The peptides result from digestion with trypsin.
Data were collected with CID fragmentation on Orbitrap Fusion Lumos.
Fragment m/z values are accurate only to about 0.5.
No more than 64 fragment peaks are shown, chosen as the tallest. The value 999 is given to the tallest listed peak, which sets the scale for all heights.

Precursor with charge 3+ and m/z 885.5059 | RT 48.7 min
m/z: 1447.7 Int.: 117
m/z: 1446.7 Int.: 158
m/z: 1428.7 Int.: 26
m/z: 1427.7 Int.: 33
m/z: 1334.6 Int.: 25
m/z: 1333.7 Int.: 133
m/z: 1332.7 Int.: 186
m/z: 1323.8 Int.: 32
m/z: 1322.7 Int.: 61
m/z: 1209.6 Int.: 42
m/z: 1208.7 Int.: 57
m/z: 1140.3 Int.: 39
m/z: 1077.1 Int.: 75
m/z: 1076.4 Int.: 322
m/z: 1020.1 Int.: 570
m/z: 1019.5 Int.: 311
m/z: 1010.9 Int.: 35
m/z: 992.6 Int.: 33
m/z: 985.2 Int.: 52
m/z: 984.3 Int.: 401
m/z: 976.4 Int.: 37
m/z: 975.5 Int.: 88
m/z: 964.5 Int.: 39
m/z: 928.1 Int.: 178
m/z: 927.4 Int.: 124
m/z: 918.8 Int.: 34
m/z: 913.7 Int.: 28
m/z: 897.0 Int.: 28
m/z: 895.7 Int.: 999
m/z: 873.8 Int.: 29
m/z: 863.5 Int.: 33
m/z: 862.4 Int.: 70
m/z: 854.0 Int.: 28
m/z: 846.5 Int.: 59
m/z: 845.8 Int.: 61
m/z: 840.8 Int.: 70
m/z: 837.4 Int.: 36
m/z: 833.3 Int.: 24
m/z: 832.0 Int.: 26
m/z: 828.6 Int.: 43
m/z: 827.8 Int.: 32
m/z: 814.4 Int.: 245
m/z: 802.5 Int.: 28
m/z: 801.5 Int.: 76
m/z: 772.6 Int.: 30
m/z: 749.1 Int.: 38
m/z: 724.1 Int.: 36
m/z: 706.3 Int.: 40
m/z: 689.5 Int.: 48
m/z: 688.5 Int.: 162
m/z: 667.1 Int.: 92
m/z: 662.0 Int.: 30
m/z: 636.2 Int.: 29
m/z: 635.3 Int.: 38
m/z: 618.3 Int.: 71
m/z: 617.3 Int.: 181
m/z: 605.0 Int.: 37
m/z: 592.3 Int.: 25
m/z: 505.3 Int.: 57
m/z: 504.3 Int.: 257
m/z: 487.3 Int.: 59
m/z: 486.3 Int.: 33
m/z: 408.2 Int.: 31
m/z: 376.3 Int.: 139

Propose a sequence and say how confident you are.
(ac)-ALYDEDLLK(tmt)NPFYLALQK(tmt)
Estimated probability: 99%
Runners-up: n/a

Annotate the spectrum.
y1 = 376.3; y2-18 = 486.3; y2 = 504.3; y3 = 617.3; y3 isotope = 618.3; y9^2+ = 662.0; b9^2+ = 667.1; y4 = 688.5; y4 isotope = 689.5; b10^2+ = 724.1; b11^2+ = 772.6; y5 = 801.5; y5 isotope = 802.5; b7 = 862.4; b7 isotope = 863.5; b13^2+ = 927.4; y6 = 964.5; b8 = 975.5; b8 isotope = 976.4; b14^2+ = 984.3; b15^2+ = 1019.5; b16^2+ = 1076.4; b17^2+ = 1140.3; y8 = 1208.7; y8 isotope = 1209.6; y9 = 1322.7; y9 isotope = 1323.8; b9 = 1332.7; b9 isotope = 1333.7; b10 = 1446.7; b10 isotope = 1447.7